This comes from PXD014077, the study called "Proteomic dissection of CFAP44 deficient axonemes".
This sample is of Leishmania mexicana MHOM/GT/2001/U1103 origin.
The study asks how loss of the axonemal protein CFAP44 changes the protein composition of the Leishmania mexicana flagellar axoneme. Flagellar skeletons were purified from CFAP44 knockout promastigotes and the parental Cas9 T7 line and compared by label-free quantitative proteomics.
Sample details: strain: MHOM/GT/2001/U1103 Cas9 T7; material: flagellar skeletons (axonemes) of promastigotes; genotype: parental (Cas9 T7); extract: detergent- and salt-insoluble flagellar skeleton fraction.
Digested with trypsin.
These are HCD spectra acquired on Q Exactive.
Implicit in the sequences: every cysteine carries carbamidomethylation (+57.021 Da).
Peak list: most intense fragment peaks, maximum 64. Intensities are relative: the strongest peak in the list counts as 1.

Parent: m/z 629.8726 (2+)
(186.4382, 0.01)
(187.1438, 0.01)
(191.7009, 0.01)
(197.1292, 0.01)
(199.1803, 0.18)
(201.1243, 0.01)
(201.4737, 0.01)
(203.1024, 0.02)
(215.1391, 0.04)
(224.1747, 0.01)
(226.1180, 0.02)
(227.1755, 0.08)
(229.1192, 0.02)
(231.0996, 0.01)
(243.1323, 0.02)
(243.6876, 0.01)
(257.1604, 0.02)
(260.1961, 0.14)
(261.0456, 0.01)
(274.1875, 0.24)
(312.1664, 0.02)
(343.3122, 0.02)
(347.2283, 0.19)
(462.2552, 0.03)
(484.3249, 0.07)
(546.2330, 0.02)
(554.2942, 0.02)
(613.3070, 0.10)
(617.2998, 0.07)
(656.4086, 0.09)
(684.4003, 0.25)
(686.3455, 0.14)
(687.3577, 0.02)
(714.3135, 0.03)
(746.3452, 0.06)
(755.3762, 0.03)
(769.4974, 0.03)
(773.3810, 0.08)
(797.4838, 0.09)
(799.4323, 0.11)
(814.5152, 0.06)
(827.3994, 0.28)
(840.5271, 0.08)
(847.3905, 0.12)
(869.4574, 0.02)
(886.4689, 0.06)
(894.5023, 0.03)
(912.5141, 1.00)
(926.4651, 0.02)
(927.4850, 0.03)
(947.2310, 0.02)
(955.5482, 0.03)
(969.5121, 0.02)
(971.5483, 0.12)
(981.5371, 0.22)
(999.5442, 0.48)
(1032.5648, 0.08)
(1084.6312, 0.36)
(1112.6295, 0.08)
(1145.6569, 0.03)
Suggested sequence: ILTRAEIDSLK
Match confidence: 99%
Molecular formula: C55H99N15O18
Calculated monoisotopic mass: 1257.7293 Da
Precursor error: +1.1 ppm
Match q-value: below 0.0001
From protein: Uncharacterized protein (LMXM_36_5340, E9ATW8)
Location: 408-418
Observed mass: 1257.731 Da
Stretches of unproven order: T3-R4, A5-E6
Fragment ions: b8 = 912.51; b9 = 999.54; a10 = 1084.63; b6 = 684.40; b9-H2O = 981.54; y3 = 347.23; a2 = 199.18; y2 = 260.20; a9 = 971.55; b7 = 797.48; a6 = 656.41; b10 = 1112.63; b2 = 227.18; y9 = 1032.56; b4 = 484.32; LT internal = 215.14; y10 = 1145.66; a7 = 769.50; y4 = 462.26; b8-H2O = 894.50; y6-NH3 = 687.36; EI internal = 243.13; ID internal = 229.12; LT-CO internal = 187.14; LT-H2O internal = 197.13; SL internal = 201.12